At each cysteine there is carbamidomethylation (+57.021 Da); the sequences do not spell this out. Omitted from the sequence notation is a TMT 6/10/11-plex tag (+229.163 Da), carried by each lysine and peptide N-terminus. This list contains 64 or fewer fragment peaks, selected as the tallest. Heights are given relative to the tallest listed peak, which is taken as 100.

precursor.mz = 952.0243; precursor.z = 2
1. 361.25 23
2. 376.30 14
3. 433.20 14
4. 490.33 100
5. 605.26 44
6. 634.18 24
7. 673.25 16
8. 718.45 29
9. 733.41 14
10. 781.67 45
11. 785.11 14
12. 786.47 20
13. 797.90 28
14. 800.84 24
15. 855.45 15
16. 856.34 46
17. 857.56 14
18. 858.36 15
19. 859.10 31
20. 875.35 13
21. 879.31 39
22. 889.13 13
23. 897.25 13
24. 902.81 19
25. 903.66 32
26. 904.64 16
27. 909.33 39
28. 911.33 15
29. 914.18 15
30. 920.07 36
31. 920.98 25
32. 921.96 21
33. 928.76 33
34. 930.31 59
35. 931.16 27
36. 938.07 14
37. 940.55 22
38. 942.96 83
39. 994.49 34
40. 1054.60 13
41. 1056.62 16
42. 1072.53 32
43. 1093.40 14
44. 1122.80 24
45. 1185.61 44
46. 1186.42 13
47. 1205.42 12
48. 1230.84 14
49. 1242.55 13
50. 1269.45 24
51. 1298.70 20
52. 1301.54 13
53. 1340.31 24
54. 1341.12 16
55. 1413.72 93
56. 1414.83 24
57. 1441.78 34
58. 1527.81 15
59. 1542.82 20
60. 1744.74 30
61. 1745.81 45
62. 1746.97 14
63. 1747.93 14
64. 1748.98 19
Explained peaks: 376.30 [y1+], 490.33 [y2+], 605.26 [y3+], 718.45 [y4+], 994.49 [y6+], 1441.78 [y10+], 1542.82 [y11+], 361.25 [b1+], 909.33 [b6+], 1072.53 [b7+], 1185.61 [b8+], 1298.70 [b9+], 1413.72 [b10+], 1527.81 [b11+], 1054.60 [b7-H2O+], 942.96 [prec-H2O++], 1186.42 [b8+ iso1], 1414.83 [b10+ iso1]
Call: MTTAFQYIIDNK [confident]
Modifications: only the fixed ones | Bond coverage: 8 of 11 | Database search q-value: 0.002 | Species: Homo sapiens | Peptide ends: one end was not made by the enzyme | Residues whose order the peaks leave open: T3-Q6

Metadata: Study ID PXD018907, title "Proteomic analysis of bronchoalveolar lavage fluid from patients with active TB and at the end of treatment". The sample was sourced from Homo sapiens. Sample conditions: material: bronchoalveolar lavage fluid supernatant; mixed groups: active TB pretreatment and end of treatment in one TMT set; extract: albumin and IgG depleted, C18 StageTip fractionated peptides; fraction: fraction 9. The enzyme used for digestion was trypsin. MS2 spectra: CID, acquired on Orbitrap Fusion Lumos. The fragment scans are low resolution (about ±0.5 m/z).